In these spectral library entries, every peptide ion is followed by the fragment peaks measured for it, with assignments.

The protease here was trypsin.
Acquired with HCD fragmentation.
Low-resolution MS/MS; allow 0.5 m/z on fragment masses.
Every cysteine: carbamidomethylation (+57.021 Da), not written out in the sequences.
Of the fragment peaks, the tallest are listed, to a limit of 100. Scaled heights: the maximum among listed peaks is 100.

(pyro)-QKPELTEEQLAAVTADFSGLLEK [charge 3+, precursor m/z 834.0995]
147.11 16 y1
178.10 16
201.15 14
236.17 13
240.09 48 b2
241.07 26
242.08 22
243.11 15
258.01 30
262.11 12
263.06 30
276.06 15 y2
279.08 12
284.07 23
311.17 19
340.17 18
345.05 16
353.18 17
354.97 19
371.08 13
387.34 13
388.96 17
407.10 14
408.18 12
414.13 24
415.07 13
466.20 19 b4
468.20 14
478.40 16
488.10 22
492.04 12
502.14 15
520.28 18
533.62 19
534.18 14
543.17 12
546.03 15
568.24 15
579.28 35 b5
580.24 16 b5 M+1
588.03 14
590.17 25
601.07 15
605.08 18
625.72 18 y12++ or b11++
626.23 18
646.35 25 y6
647.02 18
647.42 17
668.30 18
677.25 13
680.07 13
680.40 15 b6
699.16 22
739.17 14
756.23 16
761.56 12 b14++
769.80 18
773.42 25
791.19 13
793.48 23 y7
814.01 15
816.41 21
825.52 16
840.60 12
849.99 17
854.48 14 b16++
874.16 18
877.21 17
878.30 14
902.32 17
908.44 81 y8
909.48 12 y8 M+1
910.43 18
921.18 17
922.27 13
927.28 25
931.10 15
931.90 14
937.55 14
938.38 27 b8
939.48 23
979.36 16 y9
979.77 18
980.38 24
981.38 13
1019.52 15
1049.45 17 b9-NH3
1066.43 100 b9
1067.33 30 b9 M+1
1068.56 25
1080.49 62 y10
1081.55 19 y10 M+1
1179.48 19 b10 or y11
1180.67 14
1188.42 14
1250.79 14
1251.54 37
1321.51 16
1322.57 17
Posterior probability: 99%